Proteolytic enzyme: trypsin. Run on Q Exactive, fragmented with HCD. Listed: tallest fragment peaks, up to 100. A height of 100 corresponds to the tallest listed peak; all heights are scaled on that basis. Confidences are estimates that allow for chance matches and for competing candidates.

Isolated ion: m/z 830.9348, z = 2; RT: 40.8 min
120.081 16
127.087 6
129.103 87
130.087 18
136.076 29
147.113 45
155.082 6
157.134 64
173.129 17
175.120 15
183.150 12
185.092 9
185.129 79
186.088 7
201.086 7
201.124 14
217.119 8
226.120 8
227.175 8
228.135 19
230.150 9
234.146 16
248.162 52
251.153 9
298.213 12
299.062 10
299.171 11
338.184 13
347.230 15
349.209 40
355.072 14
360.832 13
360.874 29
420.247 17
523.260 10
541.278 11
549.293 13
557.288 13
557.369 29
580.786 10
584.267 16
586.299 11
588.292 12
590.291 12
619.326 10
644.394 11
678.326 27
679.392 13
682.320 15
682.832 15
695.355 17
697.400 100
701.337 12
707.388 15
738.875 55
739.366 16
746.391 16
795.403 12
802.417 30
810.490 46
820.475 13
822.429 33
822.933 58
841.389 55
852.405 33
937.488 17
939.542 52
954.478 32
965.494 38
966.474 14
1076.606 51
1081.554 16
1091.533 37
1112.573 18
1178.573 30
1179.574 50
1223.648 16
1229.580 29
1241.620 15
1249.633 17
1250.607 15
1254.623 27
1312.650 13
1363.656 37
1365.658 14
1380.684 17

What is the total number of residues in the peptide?
Its length is 15 residues.

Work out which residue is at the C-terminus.
The residue is lysine (K).

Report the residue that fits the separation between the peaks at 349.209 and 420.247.
It works out to 71.038, which fits alanine (A) (residue mass 71.037).

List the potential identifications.
ALLNASHLYEEATTK
Confidence: firm
Lower-ranked matches: -

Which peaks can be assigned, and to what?
- y1-H2O, 129.10
- y1-NH3, 130.09
- Imm-Y, 136.08
- y1, 147.11
- a2, 157.13
- b2, 185.13
- y2-H2O, 230.15
- y2, 248.16
- b3, 298.21
- internal LNA, 299.17
- internal SHL, 338.18
- y3, 349.21
- y4, 420.25
- y5, 549.29
- y10-H2O^2, 580.79
- y6, 678.33
- a7, 679.39
- y12^2, 682.32
- b7, 707.39
- y13^2, 738.88
- y14^2, 795.40
- b8, 820.48
- prec-NH3^2, 822.43
- prec-NH3^2 13C, 822.93
- y7, 841.39
- y8, 954.48
- y9, 1091.53
- b10, 1112.57
- y10, 1178.57
- b11, 1241.62
- b12, 1312.65
- y12, 1363.66

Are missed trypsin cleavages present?
None present.

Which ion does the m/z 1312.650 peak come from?
Ion b12 is the peak at m/z 1312.650: the first 12 residues (ALLNASHLYEEA), charge 1+.